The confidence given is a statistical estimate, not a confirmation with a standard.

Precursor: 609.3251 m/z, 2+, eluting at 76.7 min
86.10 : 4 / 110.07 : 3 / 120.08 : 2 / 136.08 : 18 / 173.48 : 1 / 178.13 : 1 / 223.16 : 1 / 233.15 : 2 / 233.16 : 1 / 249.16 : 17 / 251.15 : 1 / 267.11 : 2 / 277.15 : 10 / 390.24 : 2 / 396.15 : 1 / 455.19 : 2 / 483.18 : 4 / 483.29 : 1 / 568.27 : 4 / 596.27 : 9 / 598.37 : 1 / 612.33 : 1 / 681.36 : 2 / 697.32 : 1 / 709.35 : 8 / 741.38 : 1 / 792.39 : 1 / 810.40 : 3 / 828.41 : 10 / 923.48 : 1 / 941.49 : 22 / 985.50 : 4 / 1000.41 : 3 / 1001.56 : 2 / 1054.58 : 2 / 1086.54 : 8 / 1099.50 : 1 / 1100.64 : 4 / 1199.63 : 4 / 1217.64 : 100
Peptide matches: {"YLLSEEHITL": "99%"}
Modifications: none; Chemical formula: C56H88N12O18; Theoretical neutral mass: 1216.6340 Da; Error: +1.4 ppm; Explained intensity: 82%; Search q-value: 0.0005; Source protein: Mediator of RNA polymerase II transcription subunit 13 (MED13, Q9UHV7); Location: 187-196; Species: Homo sapiens; Measured neutral mass: 1216.636 Da
Matched peaks: {"parent": 1217.64, "y8": 941.49, "Imm-Y": 136.08, "a2": 249.16, "y7": 828.41, "b2": 277.15, "b9": 1086.54, "Imm-L/I": 86.10, "int SEEH": 483.18, "b8": 985.50, "Imm-H": 110.07, "y7-H2O": 810.40, "y9": 1054.58, "b3": 390.24, "y2": 233.15, "int EH": 267.11, "int EEH": 396.15, "int HI-CO": 223.16, "y6": 741.38, "int HI": 251.15, "y8-H2O": 923.48, "y4": 483.29, "y5": 612.33}

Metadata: The biological source of the sample is Homo sapiens. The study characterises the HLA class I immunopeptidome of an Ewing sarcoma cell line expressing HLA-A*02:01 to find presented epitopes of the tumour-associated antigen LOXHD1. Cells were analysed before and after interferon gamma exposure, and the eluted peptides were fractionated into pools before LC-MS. Sample details: run type: fraction series; strain: SK-N-MC expressing HLA-A*02:01; material: cells; health: Ewing sarcoma; treatment: untreated; extract: HLA class I peptides (bb7.2 immunoprecipitation); fraction: 8. Was there a digestion step? No, the peptides were measured without protease treatment. The experiment used Orbitrap Fusion as its mass spectrometer.